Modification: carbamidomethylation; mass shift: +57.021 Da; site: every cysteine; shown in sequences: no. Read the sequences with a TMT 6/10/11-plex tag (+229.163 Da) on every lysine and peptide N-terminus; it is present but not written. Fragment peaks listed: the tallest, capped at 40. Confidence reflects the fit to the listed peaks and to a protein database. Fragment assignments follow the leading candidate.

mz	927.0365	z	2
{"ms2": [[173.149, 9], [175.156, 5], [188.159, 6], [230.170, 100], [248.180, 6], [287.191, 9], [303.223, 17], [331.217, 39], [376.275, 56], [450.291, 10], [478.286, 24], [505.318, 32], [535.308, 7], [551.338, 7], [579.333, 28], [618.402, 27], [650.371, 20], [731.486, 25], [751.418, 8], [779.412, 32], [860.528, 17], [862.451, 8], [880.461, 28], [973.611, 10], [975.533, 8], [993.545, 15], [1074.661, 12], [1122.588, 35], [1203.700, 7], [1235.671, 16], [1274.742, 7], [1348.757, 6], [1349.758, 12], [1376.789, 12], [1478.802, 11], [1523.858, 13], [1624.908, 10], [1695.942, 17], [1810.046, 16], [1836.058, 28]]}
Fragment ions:
- 376.275: y1 +K
- 505.318: y2 +E
- 618.402: y3 +L
- 731.486: y4 +L
- 860.528: y5 +E
- 973.611: y6 +L
- 1074.661: y7 +T
- 1203.700: y8 +E
- 1274.742: y9 +A
- 331.217: b1 +T
- 478.286: b2 +F
- 579.333: b3 +T
- 650.371: b4 +A
- 779.412: b5 +E
- 880.461: b6 +T
- 993.545: b7 +L
- 1122.588: b8 +E
- 1235.671: b9 +L
- 1348.757: b10 +L
- 862.451: b6-18
- 975.533: b7-18
- 303.223: a1
- 450.291: a2
- 551.338: a3
- 751.418: a5
- 230.170: cleaved tag
Best match: TFTAETLELLEK, probability 0.99
Modifications: only the fixed ones; Theoretical neutral mass: 1852.0599 Da; Mass error: -0.8 ppm; Bond coverage: 11 of 11; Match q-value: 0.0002; Measured neutral mass: 1852.058 Da; Order not shown by the fragments: none

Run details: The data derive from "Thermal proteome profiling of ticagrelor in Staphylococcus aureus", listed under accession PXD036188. Sampled organism(s): Staphylococcus aureus. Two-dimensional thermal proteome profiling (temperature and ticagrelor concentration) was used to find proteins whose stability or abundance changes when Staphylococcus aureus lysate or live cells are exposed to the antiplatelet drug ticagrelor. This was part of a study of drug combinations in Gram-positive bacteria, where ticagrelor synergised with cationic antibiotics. Digested with trypsin. Acquisition instrument: Q Exactive.